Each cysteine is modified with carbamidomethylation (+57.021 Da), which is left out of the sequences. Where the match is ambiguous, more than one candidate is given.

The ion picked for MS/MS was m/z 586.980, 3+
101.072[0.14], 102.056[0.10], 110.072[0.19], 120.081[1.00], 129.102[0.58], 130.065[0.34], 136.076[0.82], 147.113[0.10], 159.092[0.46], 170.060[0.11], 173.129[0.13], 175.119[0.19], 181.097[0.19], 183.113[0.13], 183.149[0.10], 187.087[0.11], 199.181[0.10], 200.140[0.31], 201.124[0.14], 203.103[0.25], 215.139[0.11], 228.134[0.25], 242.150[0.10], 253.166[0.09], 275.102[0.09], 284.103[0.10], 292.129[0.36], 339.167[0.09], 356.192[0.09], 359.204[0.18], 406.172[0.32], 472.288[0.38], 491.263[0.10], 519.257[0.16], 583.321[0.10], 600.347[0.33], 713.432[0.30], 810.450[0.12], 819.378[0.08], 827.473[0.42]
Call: YQNIWNINLQLRPS (0.99)
Elemental formula: C80H123N23O22 | Calculated mass: 1757.9213 Da | Protein match: Glutathione S-transferase kappa 1 (GSTK1, Q9Y2Q3) | Order taken from the database: Y1-Q2, W5-N6, P13-S14
Peak assignments: 203.103 (y2+), 359.204 (y3+), 472.288 (y4+), 600.347 (y5+), 713.432 (y6+), 827.473 (y7+), 292.129 (b2+), 406.172 (b3+), 519.257 (b4+), 819.378 (b6+), 228.134 (y4-NH3++), 583.321 (y5-NH3+), 810.450 (y7-NH3+), 275.102 (b2-NH3+), 491.263 (a4+), 242.150 (internal LQ), 356.192 (internal QNI), 101.072 (imm. Q), 136.076 (imm. Y), 159.092 (imm. W)

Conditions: Species: Homo sapiens. Experimental condition: material: peripheral blood mononuclear cells; treatment: inflammatory stimulation plus dexamethasone; extract: cytoplasmic proteins. Spectra were acquired by HCD fragmentation.